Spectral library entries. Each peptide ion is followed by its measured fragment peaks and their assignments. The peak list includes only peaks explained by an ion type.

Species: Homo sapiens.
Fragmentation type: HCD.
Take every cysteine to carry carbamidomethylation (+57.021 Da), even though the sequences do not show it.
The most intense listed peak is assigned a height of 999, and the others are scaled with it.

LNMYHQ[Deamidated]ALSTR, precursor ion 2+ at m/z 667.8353
110.072 244 H immonium
136.077 164 Y immonium
158.093 56 y1-NH3
175.120 215 y1
183.114 169 internal-LS-H2O
200.141 35 a2
201.125 22 internal-LS
211.109 145 b2-NH3
228.136 882 b2
246.092 55 internal-NM
259.142 49 y2-NH3
267.112 122 internal-HQ[Deamidated]
273.137 41 internal-YH-CO
276.169 67 y2
301.131 125 internal-YH
338.147 47 internal-HQ[Deamidated]A
342.150 50 b3-NH3
346.175 77 y3-NH3
359.177 236 b3
363.201 199 y3
407.217 370 y7^2
409.156 72 internal-NMY
476.286 184 y4
488.751 84 y8^2
547.323 731 y5
554.268 95 y9^2
602.777 49 y10-NH3^2
611.291 160 y10^2
631.307 59 a5
642.280 22 b5-NH3
658.358 111 y6-H2O
659.305 89 b5
676.368 795 y6
796.405 71 y7-NH3
813.427 999 y7
859.389 41 b7
976.492 506 y8
1107.531 238 y9
Estimated confidence: firm, 99%

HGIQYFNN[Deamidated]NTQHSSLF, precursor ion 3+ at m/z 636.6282
110.072 239 H immonium
120.081 999 F immonium
136.076 165 Y immonium
166.087 592 y1
195.088 171 b2
201.124 22 internal-SL
207.088 21 internal-HS-H2O
218.619 21 b4^2
225.099 39 internal-HS
230.078 24 internal-NN[Deamidated]
262.119 32 internal-FN
279.171 78 y2
290.162 65 b3-H2O
294.120 35 internal-HSS-H2O
299.173 14 internal-GIQ
308.172 128 b3
312.131 26 internal-HSS
408.236 23 a4
436.232 335 b4
571.299 69 a5
582.271 14 b5-NH3
595.767 24 b10^2
599.295 439 b5
700.344 22 y6-H2O
701.331 25 y6-NH3
718.369 30 a6
719.815 43 b12-NH3^2
728.325 108 b12^2
746.365 136 b6
762.836 109 b13-H2O^2
771.842 105 b13^2
806.353 284 b14-H2O^2
806.852 307 b14-NH3^2
815.360 107 b14^2
819.406 42 y7
860.414 46 b7
862.896 86 b15-H2O^2
863.396 100 b15-H2O^2 isotope
871.896 13 b15^2
933.444 23 y8
975.428 80 b8
1048.470 22 y9
1145.488 31 y10-NH3
1173.501 25 b10-NH3
1190.522 24 b10
1300.570 26 b11-H2O
1301.566 35 b11-NH3
1318.578 104 b11
Estimated confidence: firm, 98%

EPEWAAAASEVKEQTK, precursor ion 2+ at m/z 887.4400
130.087 15 y1-NH3
147.114 58 y1
159.093 179 W immonium
199.109 79 a2
209.093 93 b2-H2O
227.104 75 b2
248.162 105 y2
288.136 14 internal-EW-CO
316.130 86 internal-EW
329.164 13 internal-WAA
338.137 212 b3-H2O
356.146 73 b3
358.213 37 y3-H2O
359.197 29 y3-NH3
369.160 16 internal-EWA-H2O
376.221 45 y3
387.170 44 internal-EWA
413.185 60 internal-PEW
484.222 54 internal-PEWA
487.253 61 y4-H2O
505.265 146 y4
514.232 34 a4
524.218 406 b4-H2O
542.227 72 b4
555.261 44 internal-PEWAA
581.313 50 y11^2
585.269 17 a5
595.255 443 b5-H2O
613.266 110 b5
616.834 56 y12^2
626.304 33 b12-H2O^2
633.362 171 y5
656.308 31 a6
666.292 257 b6-H2O
684.302 80 b6
701.354 34 y13-NH3^2
709.874 144 y13^2
714.422 31 y6-H2O
732.431 108 y6
737.332 121 b7-H2O
755.342 69 b7
765.382 50 y14-H2O^2
774.396 44 y14^2
808.372 46 b8-H2O
822.921 125 y15^2
826.382 59 b8
861.475 74 y7
878.437 999 precursor-H2O^2
930.503 17 y8-H2O
948.506 378 y8
1002.527 36 y9-NH3
1019.544 492 y9
1072.576 47 y10-H2O
1090.581 531 y10
1143.606 49 y11-H2O
1144.607 51 y11-H2O isotope
1161.621 659 y11
1214.649 34 y12-H2O
1215.634 15 y12-NH3
1232.657 497 y12
1380.649 29 b13-H2O
1418.740 111 y13
1508.715 27 b14-H2O
1547.781 36 y14
Estimated confidence: firm, 99%